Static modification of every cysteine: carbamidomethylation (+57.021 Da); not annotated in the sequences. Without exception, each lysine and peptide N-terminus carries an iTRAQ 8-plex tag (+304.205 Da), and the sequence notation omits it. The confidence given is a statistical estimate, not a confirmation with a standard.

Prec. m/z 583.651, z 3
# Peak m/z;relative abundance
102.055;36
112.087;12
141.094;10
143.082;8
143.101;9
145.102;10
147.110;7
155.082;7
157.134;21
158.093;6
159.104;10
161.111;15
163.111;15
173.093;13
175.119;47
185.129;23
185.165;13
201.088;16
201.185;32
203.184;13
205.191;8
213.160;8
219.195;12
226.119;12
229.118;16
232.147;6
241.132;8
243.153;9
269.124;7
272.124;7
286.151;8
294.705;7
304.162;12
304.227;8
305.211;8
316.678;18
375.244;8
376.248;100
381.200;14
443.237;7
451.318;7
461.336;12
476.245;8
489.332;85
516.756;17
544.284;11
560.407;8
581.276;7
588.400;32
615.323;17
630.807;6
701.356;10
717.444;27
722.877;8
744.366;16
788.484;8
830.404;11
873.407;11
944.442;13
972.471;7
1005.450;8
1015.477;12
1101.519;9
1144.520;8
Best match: ALVEAAEEATRER, probability 99%
Bond coverage: 9 of 12
Precursor neutral mass: 1747.931 Da
Residues the ladder does not order: A6-E7, A9-R11
Annotated peaks: 102.055 = E immonium | 112.087 = R-NH3 immonium | 143.082 = AA internal | 155.082 = AT-H2O internal | 158.093 = y1-NH3 | 173.093 = AT internal | 175.119 = y1 | 185.165 = LV-CO internal | 201.088 = EA internal | 213.160 = LV internal | 229.118 = VE internal | 272.124 = EAA internal | 286.151 = y2-H2O | 304.162 = y2 | 305.211 = tag ion | 316.678 = y5²⁺ | 376.248 = b1 | 381.200 = y6²⁺ | 443.237 = y3-NH3 | 461.336 = a2 | 489.332 = b2 | 516.756 = y9²⁺ | 544.284 = y4-NH3 | 560.407 = a3 | 581.276 = y10²⁺ | 588.400 = b3 | 615.323 = y5-NH3 | 630.807 = y11²⁺ | 717.444 = b4 | 744.366 = y6-NH3 | 788.484 = b5 | 873.407 = y7-NH3 | 944.442 = y8-NH3 | 1015.477 = y9-NH3 | 1144.520 = y10-NH3

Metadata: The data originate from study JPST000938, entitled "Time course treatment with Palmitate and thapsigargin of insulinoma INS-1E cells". In terms of species, the sample is from Rattus rattus. The protein sample was treated with trypsin for digestion. Measured on LTQ Orbitrap Velos (HCD).